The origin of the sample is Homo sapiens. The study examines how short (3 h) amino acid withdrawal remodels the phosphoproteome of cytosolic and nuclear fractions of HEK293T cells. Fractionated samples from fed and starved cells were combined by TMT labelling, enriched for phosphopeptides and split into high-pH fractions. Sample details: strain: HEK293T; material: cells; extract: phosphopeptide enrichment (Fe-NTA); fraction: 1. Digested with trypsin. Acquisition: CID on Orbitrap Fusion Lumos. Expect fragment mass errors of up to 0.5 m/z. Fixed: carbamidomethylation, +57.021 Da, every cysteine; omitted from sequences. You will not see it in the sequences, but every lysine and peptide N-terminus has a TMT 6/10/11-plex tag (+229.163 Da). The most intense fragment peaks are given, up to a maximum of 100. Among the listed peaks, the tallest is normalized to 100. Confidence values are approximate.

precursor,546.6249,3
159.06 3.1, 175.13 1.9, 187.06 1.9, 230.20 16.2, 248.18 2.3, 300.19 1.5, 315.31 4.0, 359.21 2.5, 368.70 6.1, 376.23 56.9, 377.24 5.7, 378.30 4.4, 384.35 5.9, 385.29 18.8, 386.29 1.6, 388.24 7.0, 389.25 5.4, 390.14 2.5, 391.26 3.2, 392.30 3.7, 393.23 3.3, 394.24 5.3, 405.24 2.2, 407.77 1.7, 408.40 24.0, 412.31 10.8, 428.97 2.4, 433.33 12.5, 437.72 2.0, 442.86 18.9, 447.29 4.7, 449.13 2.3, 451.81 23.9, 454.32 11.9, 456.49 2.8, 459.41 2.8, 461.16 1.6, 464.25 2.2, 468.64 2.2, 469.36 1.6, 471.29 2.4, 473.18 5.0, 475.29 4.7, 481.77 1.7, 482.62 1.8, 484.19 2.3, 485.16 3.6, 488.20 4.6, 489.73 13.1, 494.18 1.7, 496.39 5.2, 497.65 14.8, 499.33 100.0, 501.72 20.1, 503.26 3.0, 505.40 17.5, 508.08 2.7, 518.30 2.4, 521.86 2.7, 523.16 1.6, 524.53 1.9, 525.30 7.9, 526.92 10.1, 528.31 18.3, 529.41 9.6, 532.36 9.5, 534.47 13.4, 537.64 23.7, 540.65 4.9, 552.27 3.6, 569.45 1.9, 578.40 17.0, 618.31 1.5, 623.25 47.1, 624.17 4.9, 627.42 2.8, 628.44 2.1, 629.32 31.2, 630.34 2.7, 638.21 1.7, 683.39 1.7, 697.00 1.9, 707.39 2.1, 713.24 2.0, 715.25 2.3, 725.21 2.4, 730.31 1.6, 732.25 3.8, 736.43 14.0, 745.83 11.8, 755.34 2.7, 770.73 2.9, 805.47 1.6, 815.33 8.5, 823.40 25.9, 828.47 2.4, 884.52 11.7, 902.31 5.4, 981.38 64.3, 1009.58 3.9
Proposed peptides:
- SAQIWSLAS(+79.97)PLR 99%
Mods: phosphorylation on S9 | Molecular formula: C68[13C]4H118N18[15N]O22P | Theoretical neutral mass: 1636.8541 Da | Precursor error: -0.7 ppm | Cleavages seen: 7 of 11 | Species: Homo sapiens | Stretches of unproven order: S1-A2, Q3-I4, P10-R12
Explained peaks: 499.33 b7-H2O++ or b3-NH3, 623.25 y5, 629.32 b4, 823.40 y7, 408.40 b5++, 451.81 b6++, 442.86 b6-H2O++, 385.29 y3, 505.40 y8++, 578.40 b9-H3PO4++, 736.43 y6, 454.32 y4-H3PO4, 884.52 b6-H2O, 412.31 y7++, 815.33 b5, 525.30 y5-H3PO4, 388.24 b2, 368.70 y6++, 624.17 y5 13C, 1009.58 y8, 552.27 y4, 159.06 W immonium, 630.34 b4 13C, 386.29 y3 13C